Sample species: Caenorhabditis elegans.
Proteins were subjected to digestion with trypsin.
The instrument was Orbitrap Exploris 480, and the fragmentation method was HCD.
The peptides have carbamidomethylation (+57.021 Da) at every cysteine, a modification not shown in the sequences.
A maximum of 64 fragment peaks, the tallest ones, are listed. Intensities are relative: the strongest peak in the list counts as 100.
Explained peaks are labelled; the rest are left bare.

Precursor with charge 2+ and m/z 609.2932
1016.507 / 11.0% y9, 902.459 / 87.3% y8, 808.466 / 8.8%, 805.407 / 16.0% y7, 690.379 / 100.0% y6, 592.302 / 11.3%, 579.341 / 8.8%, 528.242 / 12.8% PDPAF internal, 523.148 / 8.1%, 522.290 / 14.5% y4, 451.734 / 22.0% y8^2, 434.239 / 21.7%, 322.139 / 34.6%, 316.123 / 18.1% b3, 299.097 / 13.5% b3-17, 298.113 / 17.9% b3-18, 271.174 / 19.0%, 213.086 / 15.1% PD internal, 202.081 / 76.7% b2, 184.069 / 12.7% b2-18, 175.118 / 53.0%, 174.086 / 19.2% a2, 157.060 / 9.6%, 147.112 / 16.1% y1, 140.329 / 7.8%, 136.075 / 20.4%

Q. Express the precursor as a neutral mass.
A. That works out to 1216.572 Da: (m/z − 1.00728) × 2.

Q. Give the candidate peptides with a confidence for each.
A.
1. NSNPDPAFVEK, very high

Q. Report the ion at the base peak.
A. The ion y6 gives the peak at m/z 690.379; it corresponds to the last 6 residues (PAFVEK), charge 1+.

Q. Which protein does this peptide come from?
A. Vacuolar protein sorting-associated protein 18 homolog (vps-18, Q23194), residues 529 to 539.